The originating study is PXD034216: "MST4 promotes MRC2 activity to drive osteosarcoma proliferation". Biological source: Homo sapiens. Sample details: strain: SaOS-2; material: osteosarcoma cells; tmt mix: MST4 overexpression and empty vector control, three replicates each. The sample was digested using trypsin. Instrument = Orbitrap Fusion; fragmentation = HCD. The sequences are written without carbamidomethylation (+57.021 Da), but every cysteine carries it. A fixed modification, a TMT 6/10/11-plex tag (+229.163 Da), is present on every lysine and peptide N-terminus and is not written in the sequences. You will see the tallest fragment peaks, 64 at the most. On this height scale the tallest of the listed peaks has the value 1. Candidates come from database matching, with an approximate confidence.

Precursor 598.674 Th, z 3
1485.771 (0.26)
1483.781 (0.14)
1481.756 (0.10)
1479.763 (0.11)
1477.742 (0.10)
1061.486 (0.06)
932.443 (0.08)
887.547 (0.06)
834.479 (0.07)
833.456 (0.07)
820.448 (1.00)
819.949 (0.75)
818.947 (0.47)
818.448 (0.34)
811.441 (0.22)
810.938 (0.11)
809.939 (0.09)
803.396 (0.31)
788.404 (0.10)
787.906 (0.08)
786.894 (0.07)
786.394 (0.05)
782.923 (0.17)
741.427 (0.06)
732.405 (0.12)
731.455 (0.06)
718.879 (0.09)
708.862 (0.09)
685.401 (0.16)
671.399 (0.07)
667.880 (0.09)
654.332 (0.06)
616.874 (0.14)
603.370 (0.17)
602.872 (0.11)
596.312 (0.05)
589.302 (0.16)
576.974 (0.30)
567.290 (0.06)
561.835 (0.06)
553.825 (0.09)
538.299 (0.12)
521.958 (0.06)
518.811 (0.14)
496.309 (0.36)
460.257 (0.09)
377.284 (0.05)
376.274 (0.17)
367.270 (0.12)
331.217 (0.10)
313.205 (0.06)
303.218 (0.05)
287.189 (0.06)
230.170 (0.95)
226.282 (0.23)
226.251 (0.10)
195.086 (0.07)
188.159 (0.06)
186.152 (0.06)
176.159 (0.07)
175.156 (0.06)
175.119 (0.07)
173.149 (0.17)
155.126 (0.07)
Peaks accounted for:
  376.274 y_1 +K
  367.270 y_2^2 +K
  496.309 y_4^2 +EE
  553.825 y_5^2 +D
  667.880 y_7^2 +EV
  732.405 y_8^2 +E
  331.217 b_1 +T
  460.257 b_2 +E
  589.302 b_3 +E
  803.396 b_5 +VD
  932.443 b_6 +E
  1061.486 b_7 +E
  303.218 a_1
  230.170 intact tag
Peptide candidates:
1) TEEVDEEKK	confident
Modifications: only the fixed ones
Theoretical neutral mass: 1793.0027 Da
Backbone bonds with an ion: 8 of 8
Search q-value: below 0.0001
Precursor neutral mass: 1793.000 Da